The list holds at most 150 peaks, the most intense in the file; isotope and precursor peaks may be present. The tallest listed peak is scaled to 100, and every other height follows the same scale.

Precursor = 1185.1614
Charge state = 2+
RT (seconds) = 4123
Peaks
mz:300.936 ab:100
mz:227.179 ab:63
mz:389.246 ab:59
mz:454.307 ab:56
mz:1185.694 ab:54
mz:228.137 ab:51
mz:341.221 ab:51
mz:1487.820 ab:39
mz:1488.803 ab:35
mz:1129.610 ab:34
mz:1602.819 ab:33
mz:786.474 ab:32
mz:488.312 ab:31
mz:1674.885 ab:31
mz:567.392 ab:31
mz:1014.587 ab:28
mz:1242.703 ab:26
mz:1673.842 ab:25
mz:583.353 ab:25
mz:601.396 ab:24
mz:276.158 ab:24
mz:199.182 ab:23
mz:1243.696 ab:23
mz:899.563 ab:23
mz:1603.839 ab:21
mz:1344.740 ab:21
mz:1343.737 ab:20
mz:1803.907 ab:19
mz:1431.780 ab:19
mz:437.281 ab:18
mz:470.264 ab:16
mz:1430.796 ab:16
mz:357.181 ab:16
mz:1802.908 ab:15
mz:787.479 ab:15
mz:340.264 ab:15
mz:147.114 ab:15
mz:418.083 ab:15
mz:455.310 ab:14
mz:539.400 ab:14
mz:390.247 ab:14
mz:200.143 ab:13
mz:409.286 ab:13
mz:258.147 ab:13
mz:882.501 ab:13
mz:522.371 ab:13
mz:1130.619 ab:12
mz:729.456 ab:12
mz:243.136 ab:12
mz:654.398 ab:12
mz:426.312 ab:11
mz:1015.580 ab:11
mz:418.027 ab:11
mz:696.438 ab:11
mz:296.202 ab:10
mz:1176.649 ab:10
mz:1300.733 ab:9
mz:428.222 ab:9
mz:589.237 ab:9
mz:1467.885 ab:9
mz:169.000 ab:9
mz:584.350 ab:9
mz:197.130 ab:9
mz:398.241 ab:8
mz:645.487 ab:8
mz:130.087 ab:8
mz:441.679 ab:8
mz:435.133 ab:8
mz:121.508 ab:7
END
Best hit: LLINLEADGSTLDDLGQLVLEK
Conf.: 0.99
Modified residues: none
Elemental formula: C104H177N25O37
Calculated mass: 2368.2737 Da
Precursor mass error: +14.6 ppm
Cleavages seen: 20 of 21
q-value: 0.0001
Neutral mass: 2368.308 Da
Residues the ladder does not order: none
Fragment matches:
| m/z | ion |
|---|---|
| 147.114 | y1 |
| 276.158 | y2 |
| 389.246 | y3 |
| 488.312 | y4 |
| 601.396 | y5 |
| 729.456 | y6 |
| 786.474 | y7 |
| 899.563 | y8 |
| 1014.587 | y9 |
| 1129.610 | y10 |
| 1242.703 | y11 |
| 1343.737 | y12 |
| 1430.796 | y13 |
| 1487.820 | y14 |
| 1602.819 | y15 |
| 1673.842 | y16 |
| 1802.908 | y17 |
| 227.179 | b2 |
| 340.264 | b3 |
| 454.307 | b4 |
| 567.392 | b5 |
| 696.438 | b6 |
| 882.501 | b8 |
| 130.087 | y1-17 |
| 258.147 | y2-18 |
| 437.281 | b4-17 |
| 199.182 | a2 |
| 426.312 | a4 |
| 539.400 | a5 |
| 1176.649 | precursor-17^2+ |
| 200.143 | internal-IN-28 |
| 228.137 | internal-IN |
| 243.136 | internal-LE |
| 341.221 | internal-LIN |
| 357.181 | internal-NLE |
| 398.241 | internal-GQLV |
| 470.264 | internal-INLE |
| 390.247 | y3 isotope |
| 455.310 | b4 isotope |
| 787.479 | y7 isotope |
| 1130.619 | y10 isotope |
| 1243.696 | y11 isotope |
| 1344.740 | y12 isotope |
| 1803.907 | y17 isotope |

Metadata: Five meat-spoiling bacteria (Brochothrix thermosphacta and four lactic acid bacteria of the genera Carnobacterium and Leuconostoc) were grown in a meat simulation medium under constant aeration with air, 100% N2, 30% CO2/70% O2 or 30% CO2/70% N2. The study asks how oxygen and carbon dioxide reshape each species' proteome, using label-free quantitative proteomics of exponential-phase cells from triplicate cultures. Recorded for this sample: material: bacterial cells; medium: meat simulation medium; time: exponential growth phase. Enzyme: trypsin. Spectra were acquired by HCD fragmentation; the instrument was Q Exactive HF-X.